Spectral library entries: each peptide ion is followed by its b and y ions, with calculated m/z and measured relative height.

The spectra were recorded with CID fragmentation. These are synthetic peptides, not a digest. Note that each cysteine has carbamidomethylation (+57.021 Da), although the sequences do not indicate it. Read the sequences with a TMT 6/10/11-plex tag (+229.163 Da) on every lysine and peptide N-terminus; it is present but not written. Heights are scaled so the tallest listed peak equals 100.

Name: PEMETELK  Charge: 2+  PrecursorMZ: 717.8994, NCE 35
327.223 <1> [b1]
376.276 <59> [y1]
456.266 <94> [b2]
489.360 <100> [y2]
490.270 <22> [y6^2+]
587.306 <48> [b3]
618.402 <25> [y3]
719.450 <4> [y4]
817.396 <22> [b5]
848.493 <42> [y5]
946.439 <93> [b6]
979.533 <82> [y6]
1059.523 <45> [b7]
1108.576 <11> [y7]

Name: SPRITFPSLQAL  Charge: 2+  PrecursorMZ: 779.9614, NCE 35
317.202 <3> [b1]
466.282 <1> [b6^2+]
514.808 <2> [b7^2+]
558.324 <6> [b8^2+]
570.356 <2> [b3]
573.338 <2> [y10^2+]
614.866 <12> [b9^2+]
628.366 <8> [y6]
678.896 <100> [b10^2+]
683.440 <2> [b4]
714.414 <74> [b11^2+]
784.488 <1> [b5]
931.556 <15> [b6]
1115.641 <5> [b8]
1228.725 <14> [b9]
1242.720 <10> [y11]
1356.784 <3> [b10]

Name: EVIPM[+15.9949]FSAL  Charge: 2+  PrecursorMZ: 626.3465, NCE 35
290.171 <3> [y3]
437.239 <8> [y4]
571.365 <100> [b3]
681.328 <81> [y6]
815.453 <22> [b5]
962.522 <14> [b6]
1049.554 <6> [b7]

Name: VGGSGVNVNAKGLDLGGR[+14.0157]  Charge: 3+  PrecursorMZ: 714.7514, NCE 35
329.239 <4> [b1]
386.260 <1> [b2]
416.262 <40> [y4]
443.282 <1> [b3]
530.314 <3> [b4]
531.289 <4> [y5]
565.348 <3> [y9^2+]
587.335 <3> [b5]
622.370 <5> [y10^2+]
644.373 <1> [y6]
671.904 <5> [y11^2+]
686.403 <4> [b6]
701.394 <6> [y7]
721.430 <4> [b11^2+]
728.925 <3> [y12^2+]
749.941 <5> [b12^2+]
800.446 <6> [b7]
806.483 <7> [b13^2+]
850.486 <2> [y15^2+]
863.996 <100> [b14^2+]
878.997 <3> [y16^2+]
899.515 <4> [b8]
907.508 <29> [y17^2+]
920.538 <5> [b15^2+]
949.049 <3> [b16^2+]
1013.558 <3> [b9]
1084.595 <1> [b10]

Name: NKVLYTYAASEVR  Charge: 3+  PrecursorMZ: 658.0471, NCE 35
274.187 <59> [y2]
316.672 <1> [y6^2+]
344.213 <6> [b1]
351.239 <24> [b2^2+]
400.773 <49> [b3^2+]
403.230 <2> [y3]
448.727 <1> [y8^2+]
457.315 <87> [b4^2+]
490.262 <10> [y4]
530.259 <3> [y9^2+]
538.847 <36> [b5^2+]
561.299 <20> [y5]
586.801 <2> [y10^2+]
589.371 <61> [b6^2+]
632.336 <36> [y6]
636.335 <51> [y11^2+]
670.903 <44> [b7^2+]
701.471 <5> [b2]
706.421 <100> [b8^2+]
741.940 <86> [b9^2+]
785.456 <44> [b10^2+]
795.400 <25> [y7]
800.539 <6> [b3]
814.964 <8> [y12^2+]
849.977 <97> [b11^2+]
896.447 <34> [y8]
899.511 <24> [b12^2+]
913.624 <8> [b4]
1059.510 <32> [y9]
1076.687 <5> [b5]
1172.595 <13> [y10]
1177.734 <3> [b6]
1271.663 <5> [y11]

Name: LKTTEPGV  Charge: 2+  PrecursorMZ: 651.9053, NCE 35
272.160 <9> [y3]
343.254 <2> [b1]
401.203 <3> [y4]
451.807 <9> [b4^2+]
480.782 <1> [y7^2+]
502.251 <22> [y5]
516.329 <100> [b5^2+]
564.855 <10> [b6^2+]
593.366 <17> [b7^2+]
603.298 <1> [y6]
700.512 <2> [b2]
801.560 <1> [b3]
902.608 <3> [b4]
960.556 <3> [y7]
1031.650 <22> [b5]

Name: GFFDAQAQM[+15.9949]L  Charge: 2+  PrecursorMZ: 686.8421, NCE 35
279.137 <47> [y2]
407.196 <24> [y3]
478.233 <41> [y4]
581.328 <18> [b3]
606.292 <18> [y5]
677.329 <24> [y6]
696.355 <18> [b4]
767.393 <35> [b5]
792.356 <12> [y7]
895.451 <100> [b6]
966.488 <71> [b7]
1094.547 <100> [b8]